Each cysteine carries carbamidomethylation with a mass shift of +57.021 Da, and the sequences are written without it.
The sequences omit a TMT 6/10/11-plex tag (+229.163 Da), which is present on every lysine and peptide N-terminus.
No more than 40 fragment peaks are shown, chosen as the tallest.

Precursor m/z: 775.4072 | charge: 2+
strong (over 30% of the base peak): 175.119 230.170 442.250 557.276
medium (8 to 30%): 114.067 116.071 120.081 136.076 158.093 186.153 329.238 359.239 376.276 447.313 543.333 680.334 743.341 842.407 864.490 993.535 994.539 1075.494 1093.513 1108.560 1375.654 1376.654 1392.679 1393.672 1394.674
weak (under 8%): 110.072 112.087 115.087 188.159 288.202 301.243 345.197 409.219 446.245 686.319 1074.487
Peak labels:
* 175.119 = y1
* 359.239 = y3
* 864.490 = y8
* 993.535 = y9
* 1108.560 = y10
* 442.250 = b2
* 557.276 = b3
* 686.319 = b4
* 743.341 = b5
* 842.407 = b6
* 158.093 = y1-17
* 1074.487 = b8-18
* 112.087 = immonium R-17
* 136.076 = immonium Y
* 230.170 = intact tag
* 994.539 = y9 M+1
Rank 1: PDDEGVYSVIAR, probability 0.99
Calculated mass: 1548.7987 Da
Error: +0.8 ppm
Protein's organism: Mus musculus
Peptide ends: one end was not made by the enzyme
Order taken from the database: P1-D2, Y7-V9, I10-A11

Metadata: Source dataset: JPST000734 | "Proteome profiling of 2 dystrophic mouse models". Biological source: Mus musculus. Conditions of this sample: strain: C57BL/6 background; material: tibialis anterior muscle; health: mixed: healthy and Duchenne muscular dystrophy models; time: 16 weeks of age; multiplexed genotypes: wild type, mdx, mdx52 (3 mice each); fraction: IEF fraction 10. Protease: trypsin. Instrument: Q Exactive (fragmentation by HCD).